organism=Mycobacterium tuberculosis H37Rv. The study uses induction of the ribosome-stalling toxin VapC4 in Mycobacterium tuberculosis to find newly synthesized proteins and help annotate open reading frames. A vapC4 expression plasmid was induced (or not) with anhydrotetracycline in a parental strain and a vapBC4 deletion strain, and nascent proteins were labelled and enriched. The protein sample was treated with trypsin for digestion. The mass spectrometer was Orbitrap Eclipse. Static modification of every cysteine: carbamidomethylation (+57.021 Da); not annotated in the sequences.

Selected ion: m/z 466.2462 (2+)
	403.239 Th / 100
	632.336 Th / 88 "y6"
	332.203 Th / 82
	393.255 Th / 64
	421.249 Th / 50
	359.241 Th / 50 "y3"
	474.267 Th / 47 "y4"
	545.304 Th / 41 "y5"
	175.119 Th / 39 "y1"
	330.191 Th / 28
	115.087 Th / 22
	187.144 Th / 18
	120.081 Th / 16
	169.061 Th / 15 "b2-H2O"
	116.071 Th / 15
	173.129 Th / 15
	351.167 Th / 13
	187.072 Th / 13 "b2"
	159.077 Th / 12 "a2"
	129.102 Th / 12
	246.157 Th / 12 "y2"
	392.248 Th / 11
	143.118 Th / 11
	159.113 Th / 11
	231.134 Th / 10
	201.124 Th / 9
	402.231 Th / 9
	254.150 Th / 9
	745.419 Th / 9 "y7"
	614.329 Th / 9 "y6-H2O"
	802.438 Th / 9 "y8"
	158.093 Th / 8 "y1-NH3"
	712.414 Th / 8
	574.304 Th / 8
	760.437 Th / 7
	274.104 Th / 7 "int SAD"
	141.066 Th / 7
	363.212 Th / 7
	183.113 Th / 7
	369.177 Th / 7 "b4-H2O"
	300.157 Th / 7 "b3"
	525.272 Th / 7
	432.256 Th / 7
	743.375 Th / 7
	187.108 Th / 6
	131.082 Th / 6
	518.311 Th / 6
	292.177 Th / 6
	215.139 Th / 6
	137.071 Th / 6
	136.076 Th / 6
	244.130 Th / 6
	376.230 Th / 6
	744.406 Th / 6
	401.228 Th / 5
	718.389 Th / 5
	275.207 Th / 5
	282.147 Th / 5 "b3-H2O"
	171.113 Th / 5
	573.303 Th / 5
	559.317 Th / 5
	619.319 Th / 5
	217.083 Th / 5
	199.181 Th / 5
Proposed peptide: EGLSADLAR [99%]
Molecular formula: C38H66N12O15
Explained intensity: 36%
Cleavages seen: 8 of 8
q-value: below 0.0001
From protein: Glutamate decarboxylase (gadB, I6YG46)
Residues: 423-431
Neutral mass: 930.478 Da
Order taken from the database: none